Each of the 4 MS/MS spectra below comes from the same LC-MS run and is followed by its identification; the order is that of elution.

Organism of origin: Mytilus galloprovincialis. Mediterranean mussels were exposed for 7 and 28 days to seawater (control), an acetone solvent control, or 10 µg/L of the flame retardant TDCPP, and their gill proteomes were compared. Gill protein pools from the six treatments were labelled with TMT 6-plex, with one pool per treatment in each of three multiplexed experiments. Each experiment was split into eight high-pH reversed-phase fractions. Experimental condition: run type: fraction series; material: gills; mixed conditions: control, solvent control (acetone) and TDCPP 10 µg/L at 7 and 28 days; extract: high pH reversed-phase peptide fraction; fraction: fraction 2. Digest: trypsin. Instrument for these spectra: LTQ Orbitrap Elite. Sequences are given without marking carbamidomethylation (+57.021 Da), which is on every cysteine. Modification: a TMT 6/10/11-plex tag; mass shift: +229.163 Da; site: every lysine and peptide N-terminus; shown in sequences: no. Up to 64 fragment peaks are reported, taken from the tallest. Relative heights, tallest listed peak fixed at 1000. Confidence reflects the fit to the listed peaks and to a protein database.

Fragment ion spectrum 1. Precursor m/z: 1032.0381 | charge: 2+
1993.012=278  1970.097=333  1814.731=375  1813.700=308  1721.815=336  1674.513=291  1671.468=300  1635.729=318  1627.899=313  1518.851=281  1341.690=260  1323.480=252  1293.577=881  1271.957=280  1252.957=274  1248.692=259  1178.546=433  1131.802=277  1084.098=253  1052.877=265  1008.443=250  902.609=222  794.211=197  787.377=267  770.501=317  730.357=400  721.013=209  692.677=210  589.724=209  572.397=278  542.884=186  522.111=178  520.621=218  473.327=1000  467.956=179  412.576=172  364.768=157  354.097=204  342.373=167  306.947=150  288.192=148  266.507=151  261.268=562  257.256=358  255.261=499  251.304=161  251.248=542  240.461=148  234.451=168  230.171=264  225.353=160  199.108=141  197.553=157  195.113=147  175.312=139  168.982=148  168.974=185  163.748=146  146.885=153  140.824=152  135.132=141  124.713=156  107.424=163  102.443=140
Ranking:
#1 GDEAQGYLDDPTVPK: 90%
Ions assigned:
ion	m/z
cleaved tag	230.171
y2	473.327
y3	572.397
b5	730.357
y5	770.501
b6	787.377
b9	1178.546
b10	1293.577

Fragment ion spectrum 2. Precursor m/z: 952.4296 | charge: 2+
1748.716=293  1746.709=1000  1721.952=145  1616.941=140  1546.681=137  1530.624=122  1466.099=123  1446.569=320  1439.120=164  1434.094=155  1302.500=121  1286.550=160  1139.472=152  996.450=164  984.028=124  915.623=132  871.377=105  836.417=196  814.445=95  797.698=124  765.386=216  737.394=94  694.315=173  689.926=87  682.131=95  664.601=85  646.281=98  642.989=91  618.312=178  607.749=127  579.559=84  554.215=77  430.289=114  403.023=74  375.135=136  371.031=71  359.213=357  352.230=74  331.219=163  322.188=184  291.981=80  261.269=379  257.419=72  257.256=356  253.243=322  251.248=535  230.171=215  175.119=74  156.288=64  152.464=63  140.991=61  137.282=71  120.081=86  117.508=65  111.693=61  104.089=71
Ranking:
#1 EVCFACVDNEEFR: 99%
Ions assigned:
ion	m/z
imm. F	120.081
y1	175.119
cleaved tag	230.171
y2	322.188
a1	331.219
b1	359.213
int(CVD)	375.135
a2	430.289
b3	618.312
y5	694.315
b4	765.386
b5	836.417
b6	996.450
y9	1139.472
y10	1286.550
y11	1446.569

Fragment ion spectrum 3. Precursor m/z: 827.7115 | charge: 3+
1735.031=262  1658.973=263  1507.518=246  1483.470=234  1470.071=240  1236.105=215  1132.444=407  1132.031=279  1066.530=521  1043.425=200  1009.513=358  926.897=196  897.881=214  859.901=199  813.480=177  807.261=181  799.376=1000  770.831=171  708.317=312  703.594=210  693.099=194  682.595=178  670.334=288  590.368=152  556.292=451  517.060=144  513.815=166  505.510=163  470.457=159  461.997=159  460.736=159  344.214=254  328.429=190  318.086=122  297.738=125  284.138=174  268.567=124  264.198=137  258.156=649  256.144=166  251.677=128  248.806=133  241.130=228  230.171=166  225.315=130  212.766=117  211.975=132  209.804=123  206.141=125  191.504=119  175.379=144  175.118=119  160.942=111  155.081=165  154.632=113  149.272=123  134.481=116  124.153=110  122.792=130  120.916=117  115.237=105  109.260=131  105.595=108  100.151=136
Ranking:
#1 NPDNEPLGPWCYTTDSETR: 98%
Ions assigned:
ion	m/z
y1	175.118
cleaved tag	230.171
y2-H2O	258.156
b1	344.214
b3	556.292
b4	670.334
y6	708.317
b5	799.376
y15-NH3++	897.881
b7	1009.513
b8	1066.530
y9	1132.444

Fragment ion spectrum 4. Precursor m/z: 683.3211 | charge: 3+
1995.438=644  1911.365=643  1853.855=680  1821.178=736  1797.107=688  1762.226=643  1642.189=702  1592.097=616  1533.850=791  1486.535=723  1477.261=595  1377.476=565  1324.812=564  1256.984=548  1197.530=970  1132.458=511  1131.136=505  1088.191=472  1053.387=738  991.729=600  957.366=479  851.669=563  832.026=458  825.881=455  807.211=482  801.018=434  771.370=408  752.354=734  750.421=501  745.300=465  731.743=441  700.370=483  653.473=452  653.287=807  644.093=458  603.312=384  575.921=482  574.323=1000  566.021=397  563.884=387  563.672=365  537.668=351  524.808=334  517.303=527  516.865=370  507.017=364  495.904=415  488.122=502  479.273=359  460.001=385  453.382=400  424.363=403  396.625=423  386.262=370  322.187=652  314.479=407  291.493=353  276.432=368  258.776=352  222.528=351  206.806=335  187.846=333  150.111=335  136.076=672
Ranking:
#1 GVMGYTEDDVVSEDFR: 90%
Ions assigned:
ion	m/z
imm. Y	136.076
y2	322.187
b2	386.262
b3	517.303
b4	574.323
y5	653.287
y6	752.354
b9	1197.530